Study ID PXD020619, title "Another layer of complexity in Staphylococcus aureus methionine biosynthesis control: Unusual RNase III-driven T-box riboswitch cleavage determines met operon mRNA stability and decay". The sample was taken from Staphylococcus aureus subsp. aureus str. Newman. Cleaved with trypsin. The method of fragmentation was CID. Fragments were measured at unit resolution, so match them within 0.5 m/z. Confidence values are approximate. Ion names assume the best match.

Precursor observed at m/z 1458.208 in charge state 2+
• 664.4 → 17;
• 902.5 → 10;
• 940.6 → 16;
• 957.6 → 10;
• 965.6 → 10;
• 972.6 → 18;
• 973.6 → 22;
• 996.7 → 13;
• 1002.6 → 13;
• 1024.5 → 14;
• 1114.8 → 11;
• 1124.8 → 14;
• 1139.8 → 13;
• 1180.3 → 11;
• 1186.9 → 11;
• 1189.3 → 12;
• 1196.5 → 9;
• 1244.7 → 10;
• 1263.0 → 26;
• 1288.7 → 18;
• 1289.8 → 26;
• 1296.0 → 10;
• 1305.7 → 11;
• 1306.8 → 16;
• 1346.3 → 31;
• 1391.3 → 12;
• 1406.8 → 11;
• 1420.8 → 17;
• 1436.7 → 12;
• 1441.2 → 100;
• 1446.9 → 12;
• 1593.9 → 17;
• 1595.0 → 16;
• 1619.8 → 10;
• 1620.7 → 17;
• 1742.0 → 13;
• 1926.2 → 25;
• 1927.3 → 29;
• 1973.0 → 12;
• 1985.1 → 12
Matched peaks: 1002.6 y9; 1263.0 y11; 1446.9 y13; 1593.9 y14; 1926.2 y17; 1189.3 y21++; 957.6 b17++; 1180.3 y21-H2O++; 972.6 b9-H2O; 973.6 b9-NH3; 1305.7 b12-NH3; 1595.0 y14 isotope; 1927.3 y17 isotope
Top hit: QPTPDK(+8)AEDNAFFPSPYSLSQYTAPK(+8)
Posterior probability: 0.60
Observed mass: 2914.401 Da